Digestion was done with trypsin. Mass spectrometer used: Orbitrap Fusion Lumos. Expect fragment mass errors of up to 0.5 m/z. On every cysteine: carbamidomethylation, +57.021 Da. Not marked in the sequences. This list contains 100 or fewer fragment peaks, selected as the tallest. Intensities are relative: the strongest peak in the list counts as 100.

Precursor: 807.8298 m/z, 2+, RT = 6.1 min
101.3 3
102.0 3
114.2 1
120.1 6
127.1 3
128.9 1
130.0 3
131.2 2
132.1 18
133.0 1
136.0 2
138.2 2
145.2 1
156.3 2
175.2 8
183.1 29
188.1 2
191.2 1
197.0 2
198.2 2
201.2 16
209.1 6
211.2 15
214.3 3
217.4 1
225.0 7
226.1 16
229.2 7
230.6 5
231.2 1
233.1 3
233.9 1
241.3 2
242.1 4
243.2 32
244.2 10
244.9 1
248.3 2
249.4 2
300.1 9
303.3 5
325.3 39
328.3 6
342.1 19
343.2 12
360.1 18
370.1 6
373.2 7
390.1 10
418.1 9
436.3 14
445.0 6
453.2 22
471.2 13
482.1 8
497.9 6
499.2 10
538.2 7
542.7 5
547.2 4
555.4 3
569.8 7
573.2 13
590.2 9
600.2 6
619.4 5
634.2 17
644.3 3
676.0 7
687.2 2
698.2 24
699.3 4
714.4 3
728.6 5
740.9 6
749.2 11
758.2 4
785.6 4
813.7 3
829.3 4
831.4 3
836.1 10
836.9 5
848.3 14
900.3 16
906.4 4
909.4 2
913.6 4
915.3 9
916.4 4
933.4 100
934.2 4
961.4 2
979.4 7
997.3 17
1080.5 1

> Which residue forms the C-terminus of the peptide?
Arginine, symbol R.

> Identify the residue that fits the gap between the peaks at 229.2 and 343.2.
The residue matching the gap of 114.0 is asparagine (N), residue mass 114.0.

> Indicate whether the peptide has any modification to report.
Yes. To report: oxidation on M12.

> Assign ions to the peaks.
[(175.2, "y1"), (482.1, "y3"), (698.2, "y5"), (900.3, "y7"), (997.3, "y8"), (499.2, "y8(2+)"), (573.2, "y9(2+)"), (229.2, "b2"), (343.2, "b3"), (471.2, "b4"), (979.4, "y8-H2O"), (211.2, "b2-H2O"), (325.3, "b3-H2O"), (453.2, "b4-H2O"), (600.2, "b5-H2O"), (102.0, "a1"), (201.2, "a2"), (590.2, "a5"), (120.1, "F immonium"), (699.3, "y5 iso1")]

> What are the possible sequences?
EVNQFPSDSECM(ox)R 99%